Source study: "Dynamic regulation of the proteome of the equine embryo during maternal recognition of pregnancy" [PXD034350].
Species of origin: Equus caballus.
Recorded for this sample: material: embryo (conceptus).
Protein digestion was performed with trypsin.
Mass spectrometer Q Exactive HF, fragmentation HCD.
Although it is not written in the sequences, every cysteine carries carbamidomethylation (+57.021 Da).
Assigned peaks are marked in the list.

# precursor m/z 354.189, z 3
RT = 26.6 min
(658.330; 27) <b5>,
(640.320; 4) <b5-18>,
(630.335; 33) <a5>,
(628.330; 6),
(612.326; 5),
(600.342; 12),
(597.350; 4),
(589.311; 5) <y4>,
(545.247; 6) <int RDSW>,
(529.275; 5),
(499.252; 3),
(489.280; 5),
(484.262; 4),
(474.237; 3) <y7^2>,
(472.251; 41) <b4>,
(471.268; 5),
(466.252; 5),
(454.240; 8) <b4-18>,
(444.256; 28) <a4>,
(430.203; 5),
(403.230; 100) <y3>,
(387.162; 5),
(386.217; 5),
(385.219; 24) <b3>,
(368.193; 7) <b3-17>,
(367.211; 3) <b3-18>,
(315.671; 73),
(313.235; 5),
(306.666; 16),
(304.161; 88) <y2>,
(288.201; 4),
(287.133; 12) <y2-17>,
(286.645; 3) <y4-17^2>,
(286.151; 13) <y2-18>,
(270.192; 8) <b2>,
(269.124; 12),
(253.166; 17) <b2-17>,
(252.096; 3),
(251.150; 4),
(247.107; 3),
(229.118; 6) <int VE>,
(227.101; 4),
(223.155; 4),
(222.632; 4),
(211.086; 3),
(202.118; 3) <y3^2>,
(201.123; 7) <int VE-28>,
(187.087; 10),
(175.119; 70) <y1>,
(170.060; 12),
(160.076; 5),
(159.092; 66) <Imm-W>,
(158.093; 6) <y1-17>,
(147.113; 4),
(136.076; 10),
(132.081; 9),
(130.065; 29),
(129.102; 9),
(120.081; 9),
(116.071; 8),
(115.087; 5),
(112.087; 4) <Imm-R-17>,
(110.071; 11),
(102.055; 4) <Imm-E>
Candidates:
#1 LRDSWVER [99%]
Elemental formula: C46H73N15O14
Theoretical neutral mass: 1059.5461 Da
Share of listed intensity explained: 65%
Bonds covered: 7 of 7
Precursor neutral mass: 1059.545 Da
Order not fixed by the main ion series: none